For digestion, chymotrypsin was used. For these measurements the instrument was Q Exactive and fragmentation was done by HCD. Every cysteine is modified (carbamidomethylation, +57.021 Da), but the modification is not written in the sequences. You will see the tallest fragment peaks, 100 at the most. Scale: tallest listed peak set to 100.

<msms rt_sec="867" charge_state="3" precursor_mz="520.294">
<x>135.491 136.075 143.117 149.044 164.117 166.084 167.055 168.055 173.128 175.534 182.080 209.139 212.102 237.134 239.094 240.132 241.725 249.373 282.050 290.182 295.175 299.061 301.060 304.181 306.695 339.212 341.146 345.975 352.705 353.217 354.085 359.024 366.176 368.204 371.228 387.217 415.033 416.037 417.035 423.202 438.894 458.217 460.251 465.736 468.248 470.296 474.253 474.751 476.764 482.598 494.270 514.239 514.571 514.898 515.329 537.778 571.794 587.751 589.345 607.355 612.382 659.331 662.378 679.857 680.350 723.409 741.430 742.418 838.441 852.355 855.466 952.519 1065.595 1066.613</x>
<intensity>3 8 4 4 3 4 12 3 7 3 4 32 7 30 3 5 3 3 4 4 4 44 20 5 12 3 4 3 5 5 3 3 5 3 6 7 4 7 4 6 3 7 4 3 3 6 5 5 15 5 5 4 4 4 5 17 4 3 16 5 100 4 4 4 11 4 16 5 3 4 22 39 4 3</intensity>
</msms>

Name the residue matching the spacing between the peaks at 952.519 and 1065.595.
Peak-to-peak difference 113.076; matches leucine or isoleucine (L/I), residue mass 113.084.

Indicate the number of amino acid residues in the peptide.
Residue count: 13.

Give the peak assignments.
612.382 y5; 952.519 y8; 209.139 a2; 237.134 b2; 855.466 y7; 741.430 y6; 589.345 b5-H2O; 476.764 y8++; 306.695 y5++; 212.102 int PN; 470.296 int VEKL; 371.228 int EKL; 474.751 b8++ 13C; 607.355 b5; 353.217 int EKL-H2O; 494.270 b4; 352.705 b6++; 515.329 y4; 474.253 b8++; 304.181 b5++; 366.176 b3; 295.175 b5-H2O++; 341.146 int PNE; 1065.595 y9; 723.409 y6-H2O; 468.248 y8-NH3++; 465.736 b8-NH3++; 368.204 int PNR; 838.441 y7-NH3

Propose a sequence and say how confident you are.
HVEKLPNEPNRLL (almost certain)

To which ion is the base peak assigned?
mz=612.382; ion=y5; description=the last 5 residues (PNRLL), charge 1+